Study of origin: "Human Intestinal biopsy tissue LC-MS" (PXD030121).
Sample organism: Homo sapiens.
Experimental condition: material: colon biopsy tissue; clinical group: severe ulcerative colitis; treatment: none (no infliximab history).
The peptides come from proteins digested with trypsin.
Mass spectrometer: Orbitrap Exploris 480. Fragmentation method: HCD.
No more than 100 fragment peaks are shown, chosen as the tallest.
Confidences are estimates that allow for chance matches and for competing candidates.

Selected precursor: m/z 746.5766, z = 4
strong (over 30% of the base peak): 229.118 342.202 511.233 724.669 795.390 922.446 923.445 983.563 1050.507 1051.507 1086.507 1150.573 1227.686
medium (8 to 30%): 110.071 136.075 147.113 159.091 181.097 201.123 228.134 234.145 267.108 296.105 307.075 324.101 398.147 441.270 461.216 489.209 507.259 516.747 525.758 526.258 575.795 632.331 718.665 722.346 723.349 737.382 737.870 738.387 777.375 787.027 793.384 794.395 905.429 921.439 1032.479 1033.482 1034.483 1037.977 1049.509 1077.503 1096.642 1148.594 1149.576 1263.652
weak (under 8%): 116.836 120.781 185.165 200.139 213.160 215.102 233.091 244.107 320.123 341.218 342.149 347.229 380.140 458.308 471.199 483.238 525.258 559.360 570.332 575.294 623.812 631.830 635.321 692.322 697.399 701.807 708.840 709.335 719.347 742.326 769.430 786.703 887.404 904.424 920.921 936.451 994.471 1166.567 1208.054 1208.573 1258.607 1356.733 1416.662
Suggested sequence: YC(cam)SGTGWPSFSEAHGTSGSDESHTGILR, probability 90%
Modifications: carbamidomethylation on C2
Elemental formula: C126H183N37O46S
Precursor mass error: -2.2 ppm
Intensity explained: 21%
From protein: Methionine-R-sulfoxide reductase B2, mitochondrial (MSRB2, Q9Y3D2)
Assignments:
  458.308 y4
  559.360 y5
  1258.607 y12
  1416.662 y14
  708.840 y14++
  777.375 y15++
  920.921 y18++
  994.471 y19++
  1037.977 y20++
  692.322 y20+++
  1086.507 y21++
  724.669 y21+++
  786.703 y22+++
  1208.054 y23++
  887.404 y26+++
  324.101 b2
  1077.503 y21-H2O++
  296.105 a2
  742.326 precursor-NH3++++
  110.071 imm. H
  136.075 imm. Y
  159.091 imm. W
  709.335 y14++ 13C
Apparently also in the isolation window: DLLVQQASQC(cam)LSK, 2+, precursor 745.39. Ions: y1 147.113, b2 229.118, y2 234.145, b3 342.202, y3 347.229, b4 441.270, y4 507.259, y5 635.321, y7 793.384, y9 1049.509